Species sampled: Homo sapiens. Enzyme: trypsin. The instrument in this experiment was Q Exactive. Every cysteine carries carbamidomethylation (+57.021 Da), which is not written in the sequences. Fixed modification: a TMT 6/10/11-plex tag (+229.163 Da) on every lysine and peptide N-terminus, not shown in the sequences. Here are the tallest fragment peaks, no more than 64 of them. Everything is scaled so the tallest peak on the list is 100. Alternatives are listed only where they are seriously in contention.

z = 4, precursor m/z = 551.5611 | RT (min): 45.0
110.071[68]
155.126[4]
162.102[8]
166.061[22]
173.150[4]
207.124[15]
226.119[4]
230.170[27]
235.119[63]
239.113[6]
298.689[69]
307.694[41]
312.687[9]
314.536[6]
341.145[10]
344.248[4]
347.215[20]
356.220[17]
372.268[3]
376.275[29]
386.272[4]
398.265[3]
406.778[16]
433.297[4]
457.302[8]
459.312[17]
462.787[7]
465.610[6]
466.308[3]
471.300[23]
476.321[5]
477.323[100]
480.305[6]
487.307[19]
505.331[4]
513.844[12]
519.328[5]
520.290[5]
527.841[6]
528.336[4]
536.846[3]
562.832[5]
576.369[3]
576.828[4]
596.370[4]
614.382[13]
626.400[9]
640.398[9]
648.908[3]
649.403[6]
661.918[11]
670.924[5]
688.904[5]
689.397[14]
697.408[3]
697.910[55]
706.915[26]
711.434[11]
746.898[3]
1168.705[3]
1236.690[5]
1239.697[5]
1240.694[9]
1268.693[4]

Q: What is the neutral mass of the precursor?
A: The expression (m/z − 1.00728) × 4 evaluates to 2202.215 Da.

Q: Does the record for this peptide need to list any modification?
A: Yes - phosphorylation on S3.

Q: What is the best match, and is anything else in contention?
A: RKS[+79.9663]ELPQDPHTK
P(correct): 0.99
Close rivals: none

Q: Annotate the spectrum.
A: 477.323 y2; 298.689 y3-H2O²⁺; 110.071 imm H; 235.119 int PH; 697.910 b8-H3PO4²⁺; 307.694 y3²⁺; 376.275 y1; 230.170 whole tag; 471.300 b4-H3PO4²⁺; 347.215 y4-H2O²⁺; 356.220 y4²⁺; 459.312 y2-H2O; 406.778 b3-H3PO4²⁺; 207.124 int PH-CO; 614.382 y3; 711.434 y4; 341.145 int PQD; 640.398 b7-H3PO4²⁺; 239.113 int HT; 527.841 b5-H3PO4²⁺; 520.290 b4²⁺; 596.370 y3-H2O; 386.272 b1; 576.828 b5²⁺; 226.119 int PQ; 746.898 b8²⁺; 576.369 b6-H3PO4²⁺; 372.268 b2²⁺